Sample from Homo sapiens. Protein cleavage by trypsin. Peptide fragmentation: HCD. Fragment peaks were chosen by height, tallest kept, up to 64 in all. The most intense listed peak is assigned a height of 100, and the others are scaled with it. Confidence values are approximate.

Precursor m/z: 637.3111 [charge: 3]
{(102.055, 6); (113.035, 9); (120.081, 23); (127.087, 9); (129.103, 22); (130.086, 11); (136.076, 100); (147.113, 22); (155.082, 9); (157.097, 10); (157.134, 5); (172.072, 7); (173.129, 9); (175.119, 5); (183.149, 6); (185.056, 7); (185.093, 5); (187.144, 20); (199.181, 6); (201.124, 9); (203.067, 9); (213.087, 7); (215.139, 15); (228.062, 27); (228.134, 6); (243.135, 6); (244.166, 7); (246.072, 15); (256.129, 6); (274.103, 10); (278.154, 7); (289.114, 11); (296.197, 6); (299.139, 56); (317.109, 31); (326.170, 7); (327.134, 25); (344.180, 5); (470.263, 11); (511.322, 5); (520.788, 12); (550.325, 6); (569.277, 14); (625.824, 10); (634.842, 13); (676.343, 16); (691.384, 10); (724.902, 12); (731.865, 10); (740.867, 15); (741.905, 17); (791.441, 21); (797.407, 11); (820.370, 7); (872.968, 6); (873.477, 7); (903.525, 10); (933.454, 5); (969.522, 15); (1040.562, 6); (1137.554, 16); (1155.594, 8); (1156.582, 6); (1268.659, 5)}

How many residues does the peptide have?
Residues: 16.

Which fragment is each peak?
y1 +K: 147.113
y2 +M: 278.154
y4 +YQ: 569.277
y6 +NH: 820.370
y7 +L: 933.454
y9 +GF: 1137.554
y10^2 +L: 625.824
y11^2 +T: 676.343
y12^2 +E: 740.867
y13^2 +L: 797.407
b2 +[Carbamyl]-SD: 246.072
b3 +A: 317.109
y1-H2O: 129.103
y1-NH3: 130.086
y12-H2O^2: 731.865
b2-H2O: 228.062
a3: 289.114
internal TL-CO: 187.144
internal TL: 215.139
internal LN: 228.134
internal LE: 243.135
internal LET-H2O: 326.170
internal LET: 344.180
Imm-E: 102.055
Imm-F: 120.081
Imm-Y: 136.076

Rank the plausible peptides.
[Carbamyl]-SDALETLGFLNHYQMK
Estimated confidence: near certain
Close rivals: nothing close

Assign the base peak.
What appears at m/z 136.076 is Imm-Y, namely the immonium ion of tyrosine.